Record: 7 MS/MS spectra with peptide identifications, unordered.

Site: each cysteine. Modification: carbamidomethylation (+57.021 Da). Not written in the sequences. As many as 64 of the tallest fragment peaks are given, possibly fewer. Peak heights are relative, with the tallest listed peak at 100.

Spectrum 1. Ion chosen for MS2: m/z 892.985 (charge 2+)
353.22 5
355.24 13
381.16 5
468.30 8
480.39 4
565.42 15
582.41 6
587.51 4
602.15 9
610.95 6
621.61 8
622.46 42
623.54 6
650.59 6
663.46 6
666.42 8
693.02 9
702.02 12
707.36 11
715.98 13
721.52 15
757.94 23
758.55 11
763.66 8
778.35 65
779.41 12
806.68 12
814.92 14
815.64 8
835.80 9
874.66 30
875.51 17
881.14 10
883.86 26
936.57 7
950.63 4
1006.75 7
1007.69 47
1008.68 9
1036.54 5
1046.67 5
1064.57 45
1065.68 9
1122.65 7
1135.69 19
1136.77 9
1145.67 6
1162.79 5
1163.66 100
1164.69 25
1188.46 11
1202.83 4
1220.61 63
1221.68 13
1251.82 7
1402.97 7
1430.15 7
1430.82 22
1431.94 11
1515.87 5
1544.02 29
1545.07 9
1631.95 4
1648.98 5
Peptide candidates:
* VGNPR[+10.0083]EDGTQVGPIISK[+8.0142] - confident, 99%
Modified residues: a heavy SILAC label on R5 and a heavy SILAC label on K17; Calculated monoisotopic mass: 1783.9547 Da; Organism: Staphylococcus aureus
Peaks accounted for:
- 355.24: y3
- 468.30: y4
- 565.42: y5
- 582.41: b11++
- 610.95: b12++
- 622.46: y6
- 623.54: y6 iso1
- 663.46: b6
- 715.98: b14++
- 721.52: y7
- 757.94: y14++
- 778.35: b7
- 779.41: b7 iso1
- 814.92: y15++
- 883.86: precursor-H2O++
- 936.57: b9
- 950.63: y9
- 1007.69: y10
- 1008.68: y10 iso1
- 1036.54: a10
- 1046.67: b10-H2O
- 1064.57: b10
- 1065.68: b10 iso1
- 1122.65: y11
- 1145.67: b11-H2O
- 1163.66: b11
- 1164.69: b11 iso1
- 1220.61: b12
- 1221.68: b12 iso1
- 1251.82: y12
- 1430.82: b14
- 1431.94: b14 iso1
- 1515.87: a15

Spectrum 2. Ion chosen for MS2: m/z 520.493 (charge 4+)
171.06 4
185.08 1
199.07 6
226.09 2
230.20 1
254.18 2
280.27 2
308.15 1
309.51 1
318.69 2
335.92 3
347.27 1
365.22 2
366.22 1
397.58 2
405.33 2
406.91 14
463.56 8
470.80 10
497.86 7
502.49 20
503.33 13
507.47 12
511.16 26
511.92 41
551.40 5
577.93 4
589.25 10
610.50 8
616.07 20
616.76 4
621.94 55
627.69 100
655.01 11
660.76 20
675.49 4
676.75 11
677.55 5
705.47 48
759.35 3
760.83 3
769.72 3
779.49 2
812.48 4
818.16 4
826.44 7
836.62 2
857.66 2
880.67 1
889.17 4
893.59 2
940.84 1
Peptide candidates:
* VVDNNQGGGTHYYPNNHGK[+8.0142] - confident, 99%
Modified residues: a heavy SILAC label on K19; Calculated monoisotopic mass: 2077.9446 Da
Peaks accounted for:
- 171.06: a2
- 199.07: b2
- 470.80: y13+++
- 507.47: y14-H2O+++
- 551.40: y15+++
- 589.25: y16+++
- 621.94: b12++
- 627.69: y17+++
- 655.01: y18-H2O+++ or y18-NH3+++
- 660.76: y18+++
- 676.75: y12++
- 705.47: y13++
- 826.44: y15++

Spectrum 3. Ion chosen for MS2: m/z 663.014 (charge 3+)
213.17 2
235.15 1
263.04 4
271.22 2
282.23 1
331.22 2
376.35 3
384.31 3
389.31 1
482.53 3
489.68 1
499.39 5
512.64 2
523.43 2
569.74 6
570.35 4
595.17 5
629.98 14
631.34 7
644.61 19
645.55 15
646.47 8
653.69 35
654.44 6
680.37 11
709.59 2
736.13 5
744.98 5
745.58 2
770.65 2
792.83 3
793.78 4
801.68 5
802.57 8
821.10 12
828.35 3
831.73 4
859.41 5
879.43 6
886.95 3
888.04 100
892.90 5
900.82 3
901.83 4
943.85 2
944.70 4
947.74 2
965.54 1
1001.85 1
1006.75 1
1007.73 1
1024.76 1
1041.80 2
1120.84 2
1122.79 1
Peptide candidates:
* VLGNDEPTTIDTANSK[+8.0142]PAK[+8.0142] - fairly confident, 90%
Modified residues: a heavy SILAC label on K16 and a heavy SILAC label on K19; Calculated monoisotopic mass: 1986.0240 Da; Organism: Staphylococcus aureus
Peaks accounted for:
- 384.31: b4
- 499.39: b5
- 629.98: y18+++
- 680.37: y13++
- 744.98: y14++
- 802.57: y15++
- 859.41: y16++
- 888.04: y17++
- 944.70: y18++

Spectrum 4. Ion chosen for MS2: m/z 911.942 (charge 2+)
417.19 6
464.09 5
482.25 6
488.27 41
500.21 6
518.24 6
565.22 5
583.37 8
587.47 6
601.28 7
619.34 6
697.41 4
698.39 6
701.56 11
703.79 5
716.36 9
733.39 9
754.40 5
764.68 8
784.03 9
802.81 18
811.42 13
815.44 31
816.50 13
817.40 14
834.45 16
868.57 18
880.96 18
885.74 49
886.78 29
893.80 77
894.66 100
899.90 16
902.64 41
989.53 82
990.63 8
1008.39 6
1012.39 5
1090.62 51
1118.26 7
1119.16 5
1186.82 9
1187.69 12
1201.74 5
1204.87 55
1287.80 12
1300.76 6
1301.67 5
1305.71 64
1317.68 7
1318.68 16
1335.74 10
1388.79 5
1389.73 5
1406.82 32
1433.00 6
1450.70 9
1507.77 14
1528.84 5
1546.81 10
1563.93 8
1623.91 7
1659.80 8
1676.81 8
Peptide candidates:
* SNNTTTNTSSNNVDILK - confident, 99%
Modified residues: none; Calculated monoisotopic mass: 1821.8704 Da; Organism: Staphylococcus aureus; Peptide ends: one end was not made by the enzyme
Peaks accounted for:
- 417.19: b4
- 488.27: y4
- 500.21: b5-H2O
- 518.24: b5
- 587.47: y5
- 601.28: b6-H2O
- 619.34: b6
- 701.56: y6
- 716.36: b7-NH3
- 733.39: b7
- 754.40: y14++
- 811.42: y15++
- 815.44: y7
- 816.50: y7 iso1
- 817.40: b8-NH3
- 834.45: b8
- 868.57: y16++
- 902.64: y8
- 989.53: y9
- 1008.39: b10
- 1090.62: y10
- 1187.69: y11-NH3
- 1204.87: y11
- 1287.80: y12-H2O
- 1305.71: y12
- 1317.68: b13-H2O
- 1318.68: b13-NH3
- 1335.74: b13
- 1388.79: y13-H2O
- 1389.73: y13-NH3
- 1406.82: y13
- 1450.70: b14
- 1507.77: y14
- 1546.81: b15-NH3
- 1563.93: b15
- 1659.80: b16-NH3
- 1676.81: b16

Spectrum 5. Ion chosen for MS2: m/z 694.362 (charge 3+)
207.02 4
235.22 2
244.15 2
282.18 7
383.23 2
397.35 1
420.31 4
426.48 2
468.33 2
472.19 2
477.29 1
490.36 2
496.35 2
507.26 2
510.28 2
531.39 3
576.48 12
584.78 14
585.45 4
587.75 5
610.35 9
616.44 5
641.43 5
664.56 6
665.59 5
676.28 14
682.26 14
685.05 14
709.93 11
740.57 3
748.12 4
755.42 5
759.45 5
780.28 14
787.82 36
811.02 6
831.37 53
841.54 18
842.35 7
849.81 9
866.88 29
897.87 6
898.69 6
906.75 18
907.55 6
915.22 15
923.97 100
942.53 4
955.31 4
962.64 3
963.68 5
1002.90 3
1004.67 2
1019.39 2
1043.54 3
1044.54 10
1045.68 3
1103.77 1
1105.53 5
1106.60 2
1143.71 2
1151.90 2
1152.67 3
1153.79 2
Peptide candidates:
* SFNASGVEDIGLK[+8.0142]DGDSLLK[+8.0142] - confident, 99%
Modified residues: a heavy SILAC label on K13 and a heavy SILAC label on K20; Calculated monoisotopic mass: 2080.0659 Da
Peaks accounted for:
- 207.02: a2
- 420.31: b4
- 468.33: y4
- 507.26: b5
- 531.39: y10++
- 709.93: y13++
- 755.42: y7
- 759.45: y14++
- 787.82: y15++
- 831.37: y16++
- 866.88: y17++
- 915.22: y18-H2O++
- 923.97: y18++
- 1004.67: y9
- 1044.54: y10-NH3
- 1045.68: y10-NH3 iso1

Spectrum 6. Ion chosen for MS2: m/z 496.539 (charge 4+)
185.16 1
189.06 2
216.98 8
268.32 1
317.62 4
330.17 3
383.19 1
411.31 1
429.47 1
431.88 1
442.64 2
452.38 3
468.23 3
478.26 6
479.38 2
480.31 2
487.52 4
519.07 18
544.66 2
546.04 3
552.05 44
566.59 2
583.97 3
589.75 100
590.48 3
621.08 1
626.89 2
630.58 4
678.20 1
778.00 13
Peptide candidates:
* SEIVSLNHQILDLLSK[+8.0142]R[+10.0083] - confident, 99%
Modified residues: a heavy SILAC label on K16 and a heavy SILAC label on R17; Calculated monoisotopic mass: 1982.1279 Da; Organism: Staphylococcus aureus
Peaks accounted for:
- 189.06: a2
- 216.98: b2
- 330.17: b3
- 452.38: y11+++
- 519.07: y13+++
- 552.05: y14+++ or y9++
- 589.75: y15+++
- 778.00: y13++

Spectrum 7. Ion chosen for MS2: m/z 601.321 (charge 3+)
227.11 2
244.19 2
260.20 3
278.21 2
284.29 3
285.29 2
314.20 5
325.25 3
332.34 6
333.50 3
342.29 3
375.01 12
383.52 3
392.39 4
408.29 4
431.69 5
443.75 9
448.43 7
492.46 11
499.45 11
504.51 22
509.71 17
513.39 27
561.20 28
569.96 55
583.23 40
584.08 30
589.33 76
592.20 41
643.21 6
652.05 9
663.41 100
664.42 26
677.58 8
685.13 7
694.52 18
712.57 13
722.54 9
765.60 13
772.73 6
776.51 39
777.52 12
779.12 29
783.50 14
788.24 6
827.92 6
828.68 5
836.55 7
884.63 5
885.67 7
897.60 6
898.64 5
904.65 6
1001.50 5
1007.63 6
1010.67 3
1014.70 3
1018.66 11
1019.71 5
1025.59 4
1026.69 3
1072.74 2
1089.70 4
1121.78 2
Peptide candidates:
* EKLQNVANQLSQDSVK as its M+1 isotope - confident, 99%
Modified residues: none; Calculated monoisotopic mass: 1799.9377 Da; Organism: Staphylococcus aureus
Peaks accounted for:
- 332.34: y6++
- 392.39: b7++
- 443.75: y8-H2O++
- 448.43: y4
- 499.45: b4
- 504.51: b9-H2O++
- 509.71: y9++
- 513.39: b9++
- 561.20: b10-H2O++
- 569.96: b10++
- 652.05: y12++
- 663.41: y6
- 664.42: y6 iso1
- 677.58: b12++
- 694.52: b6-H2O
- 712.57: b6
- 765.60: b7-H2O
- 772.73: y14++
- 776.51: y7
- 777.52: y7 iso1
- 783.50: b7
- 836.55: y15++
- 897.60: b8
- 904.65: y8
- 1007.63: b9-H2O
- 1018.66: y9
- 1019.71: y9 iso1
- 1025.59: b9
- 1026.69: b9 iso1
- 1089.70: y10

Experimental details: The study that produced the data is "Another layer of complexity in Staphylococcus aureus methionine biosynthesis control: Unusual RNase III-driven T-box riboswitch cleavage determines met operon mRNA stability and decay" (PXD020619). Taxonomy: Staphylococcus aureus subsp. aureus str. Newman. The proteins underwent trypsin digestion. Expect fragment mass errors of up to 0.5 m/z.